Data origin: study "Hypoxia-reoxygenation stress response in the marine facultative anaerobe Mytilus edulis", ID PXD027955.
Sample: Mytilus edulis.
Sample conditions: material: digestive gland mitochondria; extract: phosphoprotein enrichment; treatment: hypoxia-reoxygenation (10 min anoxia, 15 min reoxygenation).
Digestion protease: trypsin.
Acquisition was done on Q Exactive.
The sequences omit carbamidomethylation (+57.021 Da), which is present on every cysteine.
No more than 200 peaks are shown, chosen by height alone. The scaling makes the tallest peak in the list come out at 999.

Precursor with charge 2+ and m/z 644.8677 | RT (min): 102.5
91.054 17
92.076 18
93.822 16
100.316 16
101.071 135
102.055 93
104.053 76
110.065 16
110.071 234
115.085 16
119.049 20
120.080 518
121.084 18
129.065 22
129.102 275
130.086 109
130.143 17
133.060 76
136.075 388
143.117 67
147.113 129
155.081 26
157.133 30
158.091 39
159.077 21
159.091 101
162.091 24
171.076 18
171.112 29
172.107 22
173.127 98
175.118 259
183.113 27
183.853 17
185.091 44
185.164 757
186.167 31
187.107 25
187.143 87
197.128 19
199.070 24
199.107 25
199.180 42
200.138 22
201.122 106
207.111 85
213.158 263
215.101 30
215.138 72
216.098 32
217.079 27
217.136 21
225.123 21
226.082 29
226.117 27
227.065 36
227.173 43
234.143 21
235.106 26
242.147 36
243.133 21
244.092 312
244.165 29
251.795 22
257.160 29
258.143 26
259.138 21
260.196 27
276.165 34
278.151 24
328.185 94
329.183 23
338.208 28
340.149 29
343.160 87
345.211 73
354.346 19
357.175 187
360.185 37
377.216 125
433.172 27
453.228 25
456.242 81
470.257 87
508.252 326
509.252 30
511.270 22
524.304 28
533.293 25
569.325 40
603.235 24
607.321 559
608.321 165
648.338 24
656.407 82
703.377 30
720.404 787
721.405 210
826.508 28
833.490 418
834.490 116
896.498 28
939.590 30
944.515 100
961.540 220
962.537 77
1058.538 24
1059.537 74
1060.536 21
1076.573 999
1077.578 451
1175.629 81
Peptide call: LVDQLLVMTTR
Probability correct: 99%
Molecular formula: C56H101N15O17S
Calculated mass: 1287.7221 Da
Bonds covered: 10 of 10
Source protein: MYO1 (MEDL_47296, A0A8S3TTT4)
Protein positions: 681-691
Measured neutral mass: 1287.721 Da
Order taken from the database: none
Fragment assignments: y1 at 175.118; y2 at 276.165; y3 at 377.216; y4 at 508.252; y5 at 607.321; y6 at 720.404; y7 at 833.490; y8 at 961.540; y9 at 1076.573; y10 at 1175.629; b2 at 213.158; b3 at 328.185; b4 at 456.242; b5 at 569.325; y1-NH3 at 158.091; y2-NH3 at 259.138; y3-NH3 at 360.185; y6-NH3 at 703.377; y8-NH3 at 944.515; y9-NH3 at 1059.537; a2 at 185.164; internal VD-CO at 187.107; internal LL-CO at 199.180; internal VD at 215.101; internal DQ-CO at 216.098; internal LL at 227.173; internal QL at 242.147; internal DQ at 244.092; internal VDQ at 343.160; internal DQL at 357.175; internal DQLL at 470.257; immonium Q at 101.071; immonium M at 104.053; a2 isotope at 186.167; y4 isotope at 509.252; y5 isotope at 608.321; y6 isotope at 721.405; y7 isotope at 834.490; y8 isotope at 962.537; y9-NH3 isotope at 1060.536; y9 isotope at 1077.578